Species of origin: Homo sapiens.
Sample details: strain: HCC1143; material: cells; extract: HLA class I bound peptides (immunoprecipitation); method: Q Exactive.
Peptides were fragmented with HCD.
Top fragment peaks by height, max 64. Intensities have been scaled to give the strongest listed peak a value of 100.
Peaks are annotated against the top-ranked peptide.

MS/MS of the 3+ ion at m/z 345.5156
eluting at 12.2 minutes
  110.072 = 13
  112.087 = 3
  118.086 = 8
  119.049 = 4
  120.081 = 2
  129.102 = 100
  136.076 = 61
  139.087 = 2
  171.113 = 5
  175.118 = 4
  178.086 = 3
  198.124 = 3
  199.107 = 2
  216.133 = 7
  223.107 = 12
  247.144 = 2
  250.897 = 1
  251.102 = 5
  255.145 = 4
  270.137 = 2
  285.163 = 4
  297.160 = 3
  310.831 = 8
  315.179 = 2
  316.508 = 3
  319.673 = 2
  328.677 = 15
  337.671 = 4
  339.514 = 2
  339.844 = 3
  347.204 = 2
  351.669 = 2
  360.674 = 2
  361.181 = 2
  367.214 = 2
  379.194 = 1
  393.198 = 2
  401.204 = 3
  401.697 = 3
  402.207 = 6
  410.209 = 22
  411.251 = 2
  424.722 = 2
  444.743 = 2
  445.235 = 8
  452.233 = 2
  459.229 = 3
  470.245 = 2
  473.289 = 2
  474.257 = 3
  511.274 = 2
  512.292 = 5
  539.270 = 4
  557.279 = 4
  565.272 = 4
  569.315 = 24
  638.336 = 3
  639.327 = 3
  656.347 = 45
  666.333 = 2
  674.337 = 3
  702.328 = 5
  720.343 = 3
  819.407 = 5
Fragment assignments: y1 at 118.086, y2 at 255.145, y3 at 411.251, y4 at 512.292, y5 at 569.315, y5^2 at 285.163, y6 at 656.347, y6^2 at 328.677, y7 at 819.407, y7^2 at 410.209, y8^2 at 474.257, y8^3 at 316.508, b2 at 216.133, b3 at 379.194, b8^2 at 459.229, y6-H2O at 638.336, y6-NH3 at 639.327, y6-H2O^2 at 319.673, y7-H2O^2 at 401.204, y7-NH3^2 at 401.697, b2-H2O at 198.124, b2-NH3 at 199.107, b3-H2O at 361.181, prec-H2O^3 at 339.514, prec-NH3^3 at 339.844, internal YS-CO at 223.107, internal YS at 251.102, internal GTR at 315.179, internal SGTR at 402.207, internal GTRH at 452.233, imm(H) at 110.072, imm(R-NH3) at 112.087, imm(Y) at 136.076
Interpretation: SKYSGTRHV - 99%
Elemental formula: C44H71N15O14 | Calculated monoisotopic mass: 1033.5305 Da | Mass error: -5.3 ppm | Bonds covered: 8 of 8 | Source protein: Tensin-3 (TNS3, Q68CZ2) | Residues: 449-457 | Organism: Homo sapiens | Observed mass: 1033.525 Da | Order not shown by the fragments: none